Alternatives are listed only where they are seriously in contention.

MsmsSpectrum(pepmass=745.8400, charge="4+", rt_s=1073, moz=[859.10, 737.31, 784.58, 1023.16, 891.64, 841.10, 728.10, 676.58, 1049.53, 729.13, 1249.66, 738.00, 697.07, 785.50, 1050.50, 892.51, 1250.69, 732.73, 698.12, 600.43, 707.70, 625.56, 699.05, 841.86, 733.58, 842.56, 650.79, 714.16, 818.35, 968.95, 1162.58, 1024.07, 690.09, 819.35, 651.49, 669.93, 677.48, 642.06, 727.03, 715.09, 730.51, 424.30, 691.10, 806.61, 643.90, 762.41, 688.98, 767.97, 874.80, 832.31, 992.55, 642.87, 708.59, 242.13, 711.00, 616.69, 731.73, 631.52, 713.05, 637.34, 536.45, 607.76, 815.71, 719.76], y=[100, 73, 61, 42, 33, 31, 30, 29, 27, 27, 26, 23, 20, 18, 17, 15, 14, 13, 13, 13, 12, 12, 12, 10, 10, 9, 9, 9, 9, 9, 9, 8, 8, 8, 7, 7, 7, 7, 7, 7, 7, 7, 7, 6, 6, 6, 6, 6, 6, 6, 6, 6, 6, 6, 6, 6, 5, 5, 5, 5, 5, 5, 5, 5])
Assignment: IKVENEENDQTLSEPGESSKEENC[Carbamidomethyl]SK
Assignment confidence: fairly confident, 90%
Elemental formula: C119H194N34O53S | Precursor mass error: +1.9 ppm | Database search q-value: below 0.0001 | Observed mass: 2979.331 Da
Matched peaks:
- 637.34: y(5)
- 676.58: y(12) 2+
- 784.58: y(14) 2+ +SE
- 841.10: y(15) 2+ +L
- 891.64: y(16) 2+ +T
- 242.13: b(2) +IK
- 842.56: b(7)
- 536.45: b(9) 2+ +ND
- 600.43: b(10) 2+ +Q
- 650.79: b(11) 2+ +T
- 815.71: b(14) 2+ +LSE
- 707.70: b(12) 2+ or y(19)-H2O 3+

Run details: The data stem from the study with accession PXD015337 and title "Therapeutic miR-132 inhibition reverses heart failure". Biological source: Rattus norvegicus. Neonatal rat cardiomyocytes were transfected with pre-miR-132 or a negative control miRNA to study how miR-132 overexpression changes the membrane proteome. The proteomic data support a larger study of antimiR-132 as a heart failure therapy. The sample: material: neonatal rat cardiomyocytes, membrane protein fraction. The proteins had been digested by trypsin. The data come from Orbitrap Fusion Lumos. The fragment scans are low resolution (about ±0.5 m/z).